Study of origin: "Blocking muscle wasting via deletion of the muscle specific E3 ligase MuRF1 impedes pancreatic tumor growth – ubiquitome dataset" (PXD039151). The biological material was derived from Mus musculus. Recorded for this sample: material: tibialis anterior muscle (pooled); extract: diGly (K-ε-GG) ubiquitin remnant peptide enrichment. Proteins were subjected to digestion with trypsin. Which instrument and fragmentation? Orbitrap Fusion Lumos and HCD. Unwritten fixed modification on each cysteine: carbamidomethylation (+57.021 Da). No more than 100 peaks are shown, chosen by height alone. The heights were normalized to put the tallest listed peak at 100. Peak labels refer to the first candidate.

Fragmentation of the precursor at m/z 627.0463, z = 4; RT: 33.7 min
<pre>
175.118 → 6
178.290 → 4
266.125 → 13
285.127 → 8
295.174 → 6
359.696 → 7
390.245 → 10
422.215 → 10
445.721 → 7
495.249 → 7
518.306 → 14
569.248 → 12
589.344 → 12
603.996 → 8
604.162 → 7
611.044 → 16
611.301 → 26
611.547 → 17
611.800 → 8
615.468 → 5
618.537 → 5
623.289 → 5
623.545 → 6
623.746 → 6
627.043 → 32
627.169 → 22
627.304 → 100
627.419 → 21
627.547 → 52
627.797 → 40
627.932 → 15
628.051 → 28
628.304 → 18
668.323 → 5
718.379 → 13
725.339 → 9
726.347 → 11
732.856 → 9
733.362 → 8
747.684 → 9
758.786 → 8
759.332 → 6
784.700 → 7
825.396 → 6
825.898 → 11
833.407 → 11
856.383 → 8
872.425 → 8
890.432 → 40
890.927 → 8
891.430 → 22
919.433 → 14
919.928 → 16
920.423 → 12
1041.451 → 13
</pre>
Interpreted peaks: 175.12 -> y1 +R; 390.25 -> y3 +SK; 518.31 -> y4 +Q; 589.34 -> y5 +A; 295.17 -> y5^2; 718.38 -> y6 +E; 359.70 -> y6^2; 833.41 -> y7 +D; 890.43 -> y8 +G; 445.72 -> y8^2; 495.25 -> y9^2 +V; 611.30 -> y11^2 +S(-18.01)Y; 732.86 -> y13^2 +KD; 825.40 -> y15^2 +GQ; 919.43 -> y17^2 +GM; 266.13 -> b2 +HQ; 422.22 -> b4 +GV; 569.25 -> b5 +M(+15.99); 285.13 -> b5^2; 668.32 -> b6 +V; 725.34 -> b7 +G; 856.38 -> b8 +M; 1041.45 -> b10 +GQ; 872.43 -> y8-H2O; 611.04 -> prec-CH4SO^4; 627.04 -> prec^4; 611.80 -> y11^2 13C; 733.36 -> y13^2 13C; 825.90 -> y15^2 13C; 891.43 -> y8 13C; 919.93 -> y17^2 13C; 920.42 -> y17^2 13C2
Sequence: HQGVM(+15.99)VGMGQKDS(-18.01)YVGDEAQSKR - tentative; or HQGVM(+15.99)VGMGQKD(-18.01)SYVGDEAQSKR - speculative